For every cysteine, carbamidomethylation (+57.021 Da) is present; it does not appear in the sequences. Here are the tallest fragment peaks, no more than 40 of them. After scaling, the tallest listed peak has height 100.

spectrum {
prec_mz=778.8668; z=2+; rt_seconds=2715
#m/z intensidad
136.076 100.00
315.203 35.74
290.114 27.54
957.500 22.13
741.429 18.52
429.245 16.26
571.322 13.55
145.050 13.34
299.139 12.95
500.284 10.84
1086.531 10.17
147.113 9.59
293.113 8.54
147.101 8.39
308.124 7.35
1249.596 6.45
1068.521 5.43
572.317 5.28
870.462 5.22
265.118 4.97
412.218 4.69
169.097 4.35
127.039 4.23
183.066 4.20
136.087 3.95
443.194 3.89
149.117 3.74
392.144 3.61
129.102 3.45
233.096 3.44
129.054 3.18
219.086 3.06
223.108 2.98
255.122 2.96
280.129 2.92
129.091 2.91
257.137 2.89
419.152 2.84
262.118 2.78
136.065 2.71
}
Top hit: GSYYESEGIAANPAK, high, 99%
Modifications: none
Chemical formula: C68H101N17O25
Matched intensity: 77%
Cleavages seen: 10 of 14
From protein: Hydroxyproline-rich cell wall protein (CHLRE_16g693600v5, A0A2K3CSD7)
Residues: 75-89
Protein's organism: Chlamydomonas reinhardtii
Residues the ladder does not order: G1-Y3, G8-I9, P13-A14
What each peak is: 129.102 y1-H2O | 136.076 imm. Y | 147.113 y1 | 169.097 int. PA | 265.118 int. YE-CO | 280.129 a3 | 290.114 b3-H2O | 293.113 int. YE | 308.124 b3 | 315.203 y3 | 412.218 y4-NH3 | 429.245 y4 | 500.284 y5 | 571.322 y6 | 741.429 y8 | 870.462 y9 | 957.500 y10 | 1068.521 y11-H2O | 1086.531 y11 | 1249.596 y12

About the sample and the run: The sample material stems from Chlamydomonas reinhardtii. The sample: strain: 21gr (CC-1690, mt+); genotype: wild type; material: cilia. The digesting enzyme was trypsin. Instrument used: Q Exactive HF. Fragmentation used: HCD.